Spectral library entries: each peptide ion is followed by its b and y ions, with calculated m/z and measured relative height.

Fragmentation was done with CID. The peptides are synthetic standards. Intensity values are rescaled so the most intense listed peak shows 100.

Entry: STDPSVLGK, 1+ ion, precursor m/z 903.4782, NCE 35
304.114, 1 b(3)
317.218, 7 y(3)
401.167, 1 b(4)
416.287, 3 y(4)
488.199, 1 b(5)
503.319, 1 y(5)
587.267, 8 b(6)
600.372, 100 y(6)
700.351, 17 b(7)
715.398, 4 y(7)
757.373, 6 b(8)
816.446, 1 y(8)

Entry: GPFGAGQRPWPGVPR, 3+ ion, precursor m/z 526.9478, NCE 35
155.081, 2 b(2)
175.119, 1 y(1)
186.124, 1 y(3)^2
263.161, 4 y(5)^2
272.172, 2 y(2)
302.150, 7 b(3)
356.200, 1 y(6)^2
359.171, 4 b(4)
371.240, 1 y(3)
386.198, 3 b(8)^2
404.727, 1 y(7)^2
428.262, 3 y(4)
430.208, 13 b(5)
434.725, 2 b(9)^2
482.777, 7 y(8)^2
487.230, 2 b(6)
525.314, 1 y(5)
575.317, 35 y(10)^2
576.291, 24 b(11)^2
604.802, 1 b(12)^2
610.836, 27 y(11)^2
615.289, 1 b(7)
639.347, 100 y(12)^2
654.336, 1 b(13)^2
711.394, 2 y(6)
712.881, 65 y(13)^2
761.407, 1 y(14)^2
771.390, 2 b(8)
808.446, 4 y(7)
868.442, 1 b(9)
964.548, 1 y(8)
1054.522, 2 b(10)

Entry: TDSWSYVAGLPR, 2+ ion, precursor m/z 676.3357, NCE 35
217.082, 4 b(2)
272.172, 68 y(2)
304.114, 5 b(3)
385.256, 28 y(3)
388.227, 1 y(7)^2
442.277, 100 y(4)
490.193, 7 b(4)
513.314, 78 y(5)
524.782, 3 y(9)^2
568.298, 16 y(10)^2
577.225, 10 b(5)
612.383, 48 y(6)
625.812, 2 y(11)^2
740.289, 12 b(6)
775.446, 40 y(7)
839.357, 21 b(7)
862.478, 63 y(8)
910.394, 35 b(8)
967.416, 16 b(9)
1048.557, 12 y(9)
1080.500, 53 b(10)
1135.589, 13 y(10)
1177.552, 1 b(11)
1250.616, 1 y(11)

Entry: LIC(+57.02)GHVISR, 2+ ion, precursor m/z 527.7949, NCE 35
175.119, 2 y(1)
227.175, 10 b(2)
262.151, 6 y(2)
291.147, 1 b(5)^2
306.185, 6 y(5)^2
334.696, 1 y(6)^2
340.681, 1 b(6)^2
375.235, 10 y(3)
387.206, 6 b(3)
397.223, 1 b(7)^2
414.711, 100 y(7)^2
444.228, 1 b(4)
471.253, 19 y(8)^2
474.303, 10 y(4)
581.286, 5 b(5)
611.362, 9 y(5)
668.384, 28 y(6)
680.355, 8 b(6)
793.439, 6 b(7)
828.414, 76 y(7)
880.471, 2 b(8)
941.499, 1 y(8)

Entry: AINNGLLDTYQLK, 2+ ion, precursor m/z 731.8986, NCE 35
260.197, 8 y(2)
299.171, 4 b(3)
384.200, 1 y(6)^2
388.255, 7 y(3)
413.214, 3 b(4)
440.742, 1 y(7)^2
470.236, 7 b(5)
551.319, 15 y(4)
583.320, 16 b(6)
639.838, 57 y(11)^2
652.366, 22 y(5)
696.380, 16 y(12)^2
696.404, 16 b(7)
767.393, 69 y(6)
811.431, 11 b(8)
880.477, 100 y(7)
912.479, 7 b(9)
993.562, 15 y(8)
1050.583, 25 y(9)
1075.542, 5 b(10)
1164.626, 14 y(10)
1203.600, 10 b(11)
1278.669, 11 y(11)
1316.684, 12 b(12)

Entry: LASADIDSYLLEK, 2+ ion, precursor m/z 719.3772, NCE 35
272.160, 6 b(3)
276.155, 18 y(2)
343.198, 4 b(4)
389.239, 32 y(3)
434.227, 1 y(7)^2
458.225, 17 b(5)
502.324, 24 y(4)
548.282, 2 y(9)^2
571.309, 22 b(6)
583.801, 3 y(10)^2
627.317, 43 y(11)^2
662.835, 9 y(12)^2
665.387, 17 y(5)
686.336, 20 b(7)
752.419, 27 y(6)
773.368, 5 b(8)
867.446, 100 y(7)
936.431, 10 b(9)
980.530, 53 y(8)
1049.515, 23 b(10)
1095.557, 65 y(9)
1162.599, 25 b(11)
1166.594, 23 y(10)
1253.626, 61 y(11)
1291.642, 12 b(12)
1324.663, 4 y(12)

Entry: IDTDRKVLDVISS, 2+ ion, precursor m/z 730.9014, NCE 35
229.118, 14 b(2)
306.166, 5 y(3)
330.166, 6 b(3)
365.198, 3 b(6)^2
405.234, 9 y(4)
414.732, 16 b(7)^2
445.193, 14 b(4)
471.274, 29 b(8)^2
520.261, 25 y(5)
528.788, 63 b(9)^2
566.322, 8 y(10)^2
578.322, 79 b(10)^2
601.294, 18 b(5)
616.846, 100 y(11)^2
633.345, 10 y(6)
634.864, 84 b(11)^2
674.359, 19 y(12)^2
678.380, 84 b(12)^2
732.414, 1 y(7)
828.457, 51 b(7)
860.509, 5 y(8)
941.541, 73 b(8)
1016.610, 26 y(9)
1056.568, 64 b(9)
1131.637, 1 y(10)
1155.637, 45 b(10)
1232.684, 2 y(11)
1268.721, 10 b(11)
1347.711, 1 y(12)

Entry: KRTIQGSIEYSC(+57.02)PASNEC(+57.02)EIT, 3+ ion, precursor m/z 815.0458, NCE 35
233.150, 1 y(2)
250.171, 1 b(4)^2
285.203, 1 b(2)
314.200, 1 b(5)^2
362.192, 1 y(3)
386.227, 1 b(7)^2
386.251, 1 b(3)
442.769, 3 b(8)^2
499.335, 1 b(4)
507.291, 7 b(9)^2
522.223, 1 y(4)
588.822, 12 b(10)^2
627.394, 1 b(5)
632.338, 11 b(11)^2
651.265, 1 y(5)
684.415, 1 b(6)
712.354, 32 b(12)^2
765.308, 2 y(6)
771.447, 3 b(7)
796.398, 15 b(14)^2
839.914, 7 b(15)^2
852.340, 2 y(7)
884.531, 1 b(8)
896.936, 5 b(16)^2
923.378, 1 y(8)
961.457, 14 b(17)^2
1013.574, 1 b(9)
1020.430, 10 y(9)
1041.473, 9 b(18)^2
1105.994, 100 b(19)^2
1158.018, 1 y(20)^2
1162.536, 34 b(20)^2
1176.637, 1 b(10)
1180.461, 3 y(10)
1263.669, 1 b(11)
1267.493, 3 y(11)
1423.700, 1 b(12)
1430.556, 2 y(12)
1559.599, 1 y(13)
1672.683, 1 y(14)
1759.715, 1 y(15)
1816.736, 1 y(16)

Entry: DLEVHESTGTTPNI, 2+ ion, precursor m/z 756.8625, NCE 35
229.118, 2 b(2)
246.145, 4 y(2)
343.198, 80 y(3)
358.161, 3 b(3)
444.245, 53 y(4)
456.209, 1 b(8)^2
457.229, 2 b(4)
535.243, 1 b(10)^2
545.293, 2 y(5)
578.286, 1 y(11)^2
585.767, 2 b(11)^2
594.288, 4 b(5)
602.314, 8 y(6)
634.294, 2 b(12)^2
642.807, 5 y(12)^2
691.315, 14 b(13)^2
703.362, 12 y(7)
723.331, 5 b(6)
790.394, 2 y(8)
810.363, 13 b(7)
911.411, 14 b(8)
919.437, 2 y(9)
968.432, 10 b(9)
1056.496, 6 y(10)
1069.480, 70 b(10)
1155.564, 4 y(11)
1170.527, 100 b(11)
1267.580, 1 b(12)
1284.607, 1 y(12)
1381.623, 1 b(13)
1397.691, 1 y(13)

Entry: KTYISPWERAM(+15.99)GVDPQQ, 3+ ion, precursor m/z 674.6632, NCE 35
197.110, 1 b(3)^2
230.150, 1 b(2)
275.135, 2 y(2)
297.168, 1 b(5)^2
372.188, 5 y(3)
393.213, 1 b(3)
487.215, 4 y(4)
503.256, 1 b(8)^2
506.297, 3 b(4)
509.243, 2 y(9)^2
581.306, 4 b(9)^2
586.283, 3 y(5)
593.329, 6 b(5)
616.825, 7 b(10)^2
643.305, 5 y(6)
690.342, 5 b(11)^2
690.382, 5 b(6)
718.853, 1 b(12)^2
758.846, 2 y(13)^2
768.387, 32 b(13)^2
790.340, 1 y(7)
815.388, 1 y(14)^2
825.901, 86 b(14)^2
861.377, 2 y(8)
874.427, 10 b(15)^2
876.461, 2 b(7)
896.920, 2 y(15)^2
938.457, 100 b(16)^2
947.444, 8 y(16)^2
1005.504, 1 b(8)
1017.478, 1 y(9)
1146.521, 1 y(10)
1161.605, 1 b(9)
1516.685, 1 y(13)
1747.847, 1 b(15)

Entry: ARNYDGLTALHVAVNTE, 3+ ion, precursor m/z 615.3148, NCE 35
228.146, 1 b(2)
249.108, 6 y(2)
253.130, 1 b(4)^2
339.154, 1 b(6)^2
342.188, 1 b(3)
363.151, 11 y(3)
385.196, 1 y(7)^2
395.696, 1 b(7)^2
441.738, 3 y(8)^2
446.220, 3 b(8)^2
462.219, 6 y(4)
477.256, 2 y(9)^2
481.738, 3 b(9)^2
505.252, 3 b(4)
527.780, 4 y(10)^2
538.280, 3 b(10)^2
584.322, 3 y(11)^2
606.810, 32 b(11)^2
620.279, 3 b(5)
632.325, 1 y(6)
656.344, 6 b(12)^2
670.346, 2 y(13)^2
677.300, 1 b(6)
691.862, 49 b(13)^2
741.397, 100 b(14)^2
769.384, 3 y(7)
790.384, 4 b(7)
798.418, 43 b(15)^2
848.942, 36 b(16)^2
882.468, 1 y(8)
891.432, 1 b(8)
953.505, 2 y(9)
962.469, 1 b(9)
1054.553, 1 y(10)
1075.553, 3 b(10)
1212.612, 1 b(11)

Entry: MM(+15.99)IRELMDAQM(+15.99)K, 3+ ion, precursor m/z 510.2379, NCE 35
147.113, 3 y(1)
211.607, 12 y(3)^2
247.126, 2 y(4)^2
274.638, 2 b(4)^2
279.083, 14 b(2)
294.148, 5 y(2)
304.639, 11 y(5)^2
339.159, 4 b(5)^2
370.159, 16 y(6)^2
392.167, 11 b(3)
395.701, 25 b(6)^2
422.207, 12 y(3)
426.701, 4 y(7)^2
461.221, 59 b(7)^2
491.223, 24 y(8)^2
493.244, 76 y(4)
518.735, 6 b(8)^2
548.268, 6 b(4)
554.253, 9 b(9)^2
569.273, 22 y(9)^2
608.271, 86 y(5)
618.283, 9 b(10)^2
625.815, 100 y(10)^2
677.311, 17 b(5)
699.333, 73 y(11)^2
739.311, 36 y(6)
790.395, 30 b(6)
852.395, 4 y(7)
921.435, 15 b(7)
1036.462, 2 b(8)
1107.500, 1 b(9)

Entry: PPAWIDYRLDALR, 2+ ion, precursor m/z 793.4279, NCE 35
266.150, 2 b(3)
288.203, 1 y(2)
359.240, 58 y(3)
372.230, 1 y(6)^2
452.229, 9 b(4)
453.761, 10 y(7)^2
474.267, 6 y(4)
500.256, 1 b(8)^2
511.275, 1 y(8)^2
556.798, 1 b(9)^2
565.313, 11 b(5)
587.351, 8 y(5)
614.311, 4 b(10)^2
649.830, 3 b(11)^2
660.857, 4 y(10)^2
680.340, 100 b(6)
696.375, 42 y(11)^2
706.372, 7 b(12)^2
743.452, 5 y(6)
744.902, 25 y(12)^2
843.404, 1 b(7)
906.516, 79 y(7)
999.505, 6 b(8)
1021.543, 9 y(8)
1112.589, 3 b(9)
1134.627, 3 y(9)
1227.616, 80 b(10)
1298.653, 2 b(11)
1320.706, 2 y(10)
1391.743, 1 y(11)
1411.737, 18 b(12)
1488.796, 1 y(12)